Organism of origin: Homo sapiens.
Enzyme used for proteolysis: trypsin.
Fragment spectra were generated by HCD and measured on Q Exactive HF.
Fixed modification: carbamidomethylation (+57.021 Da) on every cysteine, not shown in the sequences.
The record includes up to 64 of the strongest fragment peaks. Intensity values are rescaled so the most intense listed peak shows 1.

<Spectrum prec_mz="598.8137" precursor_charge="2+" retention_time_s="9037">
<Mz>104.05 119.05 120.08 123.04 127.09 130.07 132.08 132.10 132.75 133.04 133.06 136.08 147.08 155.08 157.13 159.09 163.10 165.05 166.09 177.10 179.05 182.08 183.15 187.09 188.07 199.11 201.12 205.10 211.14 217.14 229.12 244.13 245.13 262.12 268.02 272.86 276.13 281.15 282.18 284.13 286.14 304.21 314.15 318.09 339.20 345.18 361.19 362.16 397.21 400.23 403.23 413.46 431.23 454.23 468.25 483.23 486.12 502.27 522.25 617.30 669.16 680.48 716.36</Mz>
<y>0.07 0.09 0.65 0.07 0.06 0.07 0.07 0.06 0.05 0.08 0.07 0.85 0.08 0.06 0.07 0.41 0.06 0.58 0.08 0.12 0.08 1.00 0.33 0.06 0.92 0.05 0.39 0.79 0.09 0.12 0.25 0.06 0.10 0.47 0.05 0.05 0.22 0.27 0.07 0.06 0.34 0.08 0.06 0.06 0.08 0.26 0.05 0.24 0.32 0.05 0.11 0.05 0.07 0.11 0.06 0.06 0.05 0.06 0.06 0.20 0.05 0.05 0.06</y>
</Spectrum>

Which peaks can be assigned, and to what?
y1 +Y: 182.08
y2 +V: 281.15
b4: 431.23
b5 +A: 502.27
b6 +D: 617.30
b7 +V: 716.36
a4: 403.23
internal-PIA: 282.18
internal-ADV: 286.14
internal-GPIA: 339.20
internal-PIAD: 397.21
Imm-Y: 136.08

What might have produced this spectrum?
YGPIADVSIVY - near certain, 99%